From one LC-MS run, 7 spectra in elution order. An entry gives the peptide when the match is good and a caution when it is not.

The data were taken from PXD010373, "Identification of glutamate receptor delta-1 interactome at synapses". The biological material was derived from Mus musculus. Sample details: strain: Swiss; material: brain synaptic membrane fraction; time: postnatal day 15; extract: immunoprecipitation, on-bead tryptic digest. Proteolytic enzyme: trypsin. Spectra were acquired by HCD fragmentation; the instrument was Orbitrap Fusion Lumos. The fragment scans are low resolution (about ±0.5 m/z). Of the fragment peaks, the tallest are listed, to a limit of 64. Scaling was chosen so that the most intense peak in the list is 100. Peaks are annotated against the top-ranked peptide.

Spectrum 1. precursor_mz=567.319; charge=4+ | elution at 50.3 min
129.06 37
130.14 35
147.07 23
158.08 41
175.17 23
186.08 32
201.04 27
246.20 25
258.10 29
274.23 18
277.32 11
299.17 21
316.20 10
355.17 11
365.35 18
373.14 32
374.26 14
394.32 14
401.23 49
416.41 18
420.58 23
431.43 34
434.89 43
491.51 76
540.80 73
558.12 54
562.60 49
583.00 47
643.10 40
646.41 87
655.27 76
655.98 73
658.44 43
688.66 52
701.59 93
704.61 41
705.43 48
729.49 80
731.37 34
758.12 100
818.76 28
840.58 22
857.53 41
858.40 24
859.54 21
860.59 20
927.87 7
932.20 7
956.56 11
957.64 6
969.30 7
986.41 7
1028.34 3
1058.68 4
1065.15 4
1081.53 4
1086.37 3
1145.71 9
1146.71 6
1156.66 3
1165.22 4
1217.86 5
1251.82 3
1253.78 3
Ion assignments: y1 +K (147.07), y3 +LR (416.41), y5 +EL (658.44), y6 +A (729.49), y6²⁺ (365.35), y7 +Q (857.53), y8 +V (956.56), y11²⁺ +VTQ (643.10), b6 (731.37), b7²⁺ +H (434.89), b8²⁺ +L (491.51), b9²⁺ +V (540.80), a2 (258.10), a1 or y1-H2O (129.06), b11²⁺ or b17³⁺ (655.27), y7-NH3 or a7 (840.58), parent-H2O⁴⁺ (562.60), y7 M+1 (858.40), y8 M+1 (957.64)
Possible peptides:
1. REMSNLHLVTQVQAELLRK picked at isotope +1 [0.98]
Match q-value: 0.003
Observed mass: 2265.247 Da (M+1 peak)
Residues whose order the peaks leave open: R1-L6, T10-Q11, E15-L16, L17-R18

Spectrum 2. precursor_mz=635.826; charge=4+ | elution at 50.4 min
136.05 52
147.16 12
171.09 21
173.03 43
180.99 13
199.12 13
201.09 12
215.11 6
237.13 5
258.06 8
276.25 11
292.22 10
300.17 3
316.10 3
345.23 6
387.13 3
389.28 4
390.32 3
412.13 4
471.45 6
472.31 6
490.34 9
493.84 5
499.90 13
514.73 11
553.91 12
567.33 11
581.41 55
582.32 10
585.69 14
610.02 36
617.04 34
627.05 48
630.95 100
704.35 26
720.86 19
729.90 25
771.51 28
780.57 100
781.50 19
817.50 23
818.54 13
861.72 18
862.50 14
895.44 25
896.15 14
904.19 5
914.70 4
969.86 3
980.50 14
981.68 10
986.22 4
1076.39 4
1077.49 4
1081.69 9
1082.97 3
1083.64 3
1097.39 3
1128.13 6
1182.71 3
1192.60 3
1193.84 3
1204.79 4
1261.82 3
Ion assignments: y1 +K (147.16), y2 +E (276.25), y3 +L (389.28), y4 +T (490.34), y6 +DV (704.35), y7 +I (817.50), y8 +Y (980.50), y9 +T (1081.69), y10 +T (1182.71), b8²⁺ (471.45), b9²⁺ +G (499.90), b10²⁺ +Y (581.41), b11²⁺ +V (630.95), b13²⁺ +PT (729.90), b14²⁺ +T (780.57), b15²⁺ +Y (861.72), y2-H2O (258.06), b13-H2O²⁺ (720.86), Imm-Y (136.05), y7 M+1 (818.54), y8 M+1 (981.68)
Possible peptides:
1. ARRQNGEEGYVPTTYIDVTLEK picked at isotope +1 [0.99]
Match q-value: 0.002
Observed mass: 2539.275 Da (M+1 peak)
Residues whose order the peaks leave open: A1-E8, D17-V18

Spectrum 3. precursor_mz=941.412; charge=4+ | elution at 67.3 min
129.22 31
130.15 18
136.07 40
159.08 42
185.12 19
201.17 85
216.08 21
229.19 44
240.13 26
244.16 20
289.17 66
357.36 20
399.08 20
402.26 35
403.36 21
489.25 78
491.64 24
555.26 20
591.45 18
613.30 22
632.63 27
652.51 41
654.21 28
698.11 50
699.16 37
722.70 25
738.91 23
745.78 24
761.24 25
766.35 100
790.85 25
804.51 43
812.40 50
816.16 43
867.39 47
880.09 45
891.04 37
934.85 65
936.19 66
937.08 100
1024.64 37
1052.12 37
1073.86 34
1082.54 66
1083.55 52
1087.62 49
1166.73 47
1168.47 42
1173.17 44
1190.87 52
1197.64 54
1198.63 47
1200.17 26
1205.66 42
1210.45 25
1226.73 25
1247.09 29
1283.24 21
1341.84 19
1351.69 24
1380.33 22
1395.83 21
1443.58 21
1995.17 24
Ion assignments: y3 +GGR (289.17), y4 +L (402.26), y5 +S (489.25), y6 +Y (652.51), y7 +N (766.35), y9²⁺ +SQ (491.64), y10 +T (1082.54), y11 +D (1197.64), y24³⁺ (867.39), y27²⁺ +ATD (1443.58), b2 +DL (229.19), b3 +Q (357.36), b24²⁺ (1283.24), b5-H2O (555.26), b22-H2O²⁺ (1166.73), a2 (201.17), Imm-Y (136.07), Imm-W (159.08), y10 M+1 (1083.55), y11 M+1 (1198.63)
Possible peptides:
1. DLQSEFGVATDSHHSSFGSSSWSQDTSQNYSLGGR picked at isotope +1 [0.40]
2. DLQSEFGVATDSHHSSFGSSSWSQDTSQ[Deamidated]NYSLGGR [0.30]
Observed mass: 3761.619 Da (M+1 peak)

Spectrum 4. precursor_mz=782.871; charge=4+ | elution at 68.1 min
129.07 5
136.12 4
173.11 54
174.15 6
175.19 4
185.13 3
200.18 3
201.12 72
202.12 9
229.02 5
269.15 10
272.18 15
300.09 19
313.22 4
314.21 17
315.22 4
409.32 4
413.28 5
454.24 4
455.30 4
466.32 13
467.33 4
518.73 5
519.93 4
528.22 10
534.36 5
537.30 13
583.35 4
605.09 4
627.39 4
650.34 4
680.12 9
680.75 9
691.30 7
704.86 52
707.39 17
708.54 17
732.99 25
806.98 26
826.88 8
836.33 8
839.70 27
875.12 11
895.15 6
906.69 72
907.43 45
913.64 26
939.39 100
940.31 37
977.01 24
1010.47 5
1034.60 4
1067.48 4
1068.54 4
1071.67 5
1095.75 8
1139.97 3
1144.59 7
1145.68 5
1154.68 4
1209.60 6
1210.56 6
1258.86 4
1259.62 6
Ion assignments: y2 +PR (272.18), y3 +H (409.32), y4 +G (466.32), y5 +A (537.30), y5²⁺ (269.15), y6 +L (650.34), y7 +G (707.39), y8 +E (836.33), y9 +A (907.43), y9²⁺ (454.24), y10²⁺ +E (518.73), y11²⁺ +E (583.35), y15³⁺ (528.22), y16²⁺ +S[Phospho] (875.12), y21²⁺ (1144.59), y23²⁺ +PM (1258.86), y23³⁺ (839.70), y27³⁺ (977.01), b2 +SL (201.12), b3 +L (314.21), y23-H3PO4²⁺ (1209.60), a2 (173.11), y23-H3PO4³⁺ or y22³⁺ (806.98), y25³⁺ or y26-H3PO4³⁺ (906.69), y26³⁺ or y18-H3PO4²⁺ (939.39), y21-H3PO4²⁺ or y20²⁺ (1095.75), y4 M+1 (467.33)
Possible peptides:
1. SLLPSDPMPSKNIS[Phospho]LSSEEEAEGLAGHPR [0.50]
2. SLLPSDPMPSKNISLS[Phospho]SEEEAEGLAGHPR [0.35]
3. SLLPSDPMPSKNISLSS[Phospho]EEEAEGLAGHPR [0.05]
Observed mass: 3127.455 Da

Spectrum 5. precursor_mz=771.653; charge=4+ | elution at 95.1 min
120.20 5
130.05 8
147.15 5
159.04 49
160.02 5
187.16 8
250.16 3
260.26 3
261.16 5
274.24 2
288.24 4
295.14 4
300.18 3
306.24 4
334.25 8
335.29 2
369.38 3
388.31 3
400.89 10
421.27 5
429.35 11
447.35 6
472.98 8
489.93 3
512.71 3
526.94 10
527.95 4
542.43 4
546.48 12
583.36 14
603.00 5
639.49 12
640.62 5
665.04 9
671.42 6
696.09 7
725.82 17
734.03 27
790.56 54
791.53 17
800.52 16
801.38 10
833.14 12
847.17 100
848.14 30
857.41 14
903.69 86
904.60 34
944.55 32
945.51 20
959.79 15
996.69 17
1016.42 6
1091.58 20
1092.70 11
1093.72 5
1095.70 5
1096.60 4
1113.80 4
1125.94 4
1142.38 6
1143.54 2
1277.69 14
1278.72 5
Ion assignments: y1 +K (147.15), y2 +L (260.26), y3 +K (388.31), y7 (800.52), y8 +G (857.41), y8²⁺ (429.35), y9 +S (944.55), y9²⁺ (472.98), y10 +F (1091.58), y10²⁺ (546.48), y11 +W (1277.69), y11²⁺ (639.49), y12²⁺ +I (696.09), y17²⁺ (959.79), b9²⁺ (526.94), b10²⁺ +I (583.36), b13²⁺ +GED (734.03), b14²⁺ +L (790.56), b15²⁺ +L (847.17), b16²⁺ +I (903.69), b17²⁺ +W (996.69), b17³⁺ (665.04), b19²⁺ +FS (1113.80), y1-NH3 (130.05), b7²⁺ or y7²⁺ (400.89), Imm-F (120.20), Imm-W (159.04), y7 M+1 (801.38), y9 M+1 (945.51), y10 M+1 (1092.70), y11 M+1 (1278.72)
Possible peptides:
1. RNETSVIDHIGEDLLIWFSGPGEEKLK picked at isotope +1 [0.98]
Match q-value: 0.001
Observed mass: 3082.583 Da (M+1 peak)
Residues whose order the peaks leave open: R1-H9, G11-D13, P21-E24

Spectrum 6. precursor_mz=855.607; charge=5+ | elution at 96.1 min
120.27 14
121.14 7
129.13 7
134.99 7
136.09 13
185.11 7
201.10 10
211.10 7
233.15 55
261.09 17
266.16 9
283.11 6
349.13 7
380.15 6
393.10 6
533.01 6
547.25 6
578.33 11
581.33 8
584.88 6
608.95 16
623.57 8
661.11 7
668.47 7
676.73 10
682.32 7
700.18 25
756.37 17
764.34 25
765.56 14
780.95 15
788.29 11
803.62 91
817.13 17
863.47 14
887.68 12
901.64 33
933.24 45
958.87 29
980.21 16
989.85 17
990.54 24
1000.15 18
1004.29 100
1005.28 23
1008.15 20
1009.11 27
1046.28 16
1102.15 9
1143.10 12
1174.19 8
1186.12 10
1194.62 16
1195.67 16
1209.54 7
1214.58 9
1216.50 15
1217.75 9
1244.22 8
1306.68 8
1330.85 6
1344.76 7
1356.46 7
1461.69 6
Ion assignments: y3 +SSR (349.13), y5 +ND (578.33), y6 +W (764.34), y8 +LI (990.54), y10 +PE (1216.50), y10²⁺ (608.95), y31³⁺ (1194.62), b2 +FL (261.09), b21-H2O²⁺ (1186.12), a2 (233.15)
Possible peptides:
1. FLPSVFMDAMRDNPEAAVHIFEGTHENPELIWNDSSR picked at isotope +2 [0.85]
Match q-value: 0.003
Observed mass: 4272.999 Da (M+2 peak)
Residues whose order the peaks leave open: F1-L2, P3-F6, M7-N27, P28-E29, N33-D34, S35-R37

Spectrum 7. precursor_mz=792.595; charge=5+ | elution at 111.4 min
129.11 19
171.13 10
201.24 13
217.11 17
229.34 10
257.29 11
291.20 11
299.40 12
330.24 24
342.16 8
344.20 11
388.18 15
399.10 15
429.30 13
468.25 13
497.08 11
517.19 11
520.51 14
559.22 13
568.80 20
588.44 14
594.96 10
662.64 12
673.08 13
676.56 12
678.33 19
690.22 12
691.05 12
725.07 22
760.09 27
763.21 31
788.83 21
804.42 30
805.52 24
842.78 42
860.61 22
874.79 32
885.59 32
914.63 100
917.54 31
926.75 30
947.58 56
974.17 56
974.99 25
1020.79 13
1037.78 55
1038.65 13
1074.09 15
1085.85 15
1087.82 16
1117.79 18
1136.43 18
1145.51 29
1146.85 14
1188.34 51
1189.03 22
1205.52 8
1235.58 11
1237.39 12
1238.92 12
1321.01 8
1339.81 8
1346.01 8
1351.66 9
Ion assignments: y3 +SGK (291.20), y6 +DFH (690.22), y7 +N (804.42), y8 +L (917.54), y10 +SL (1117.79), y18²⁺ (1037.78), y21²⁺ +SDV (1188.34), y24²⁺ +TDV (1346.01), y32³⁺ (1205.52), b2 +GA (129.11), b3 +Q (257.29), b4 +S (344.20), b26³⁺ (947.58), b13-NH3 (1351.66), a3 (229.34), parent-H2O⁵⁺ (788.83)
Possible peptides:
1. GAQSTPIQHSFLTDVSDVQEMERGLLSLLNDFHSGK picked at isotope +2 [0.75]
2. GAQSTPIQHSFLTDVSDVQ[Deamidated]EMERGLLSLLNDFHSGK picked at isotope +1 [0.10]
Observed mass: 3957.939 Da (M+2 peak)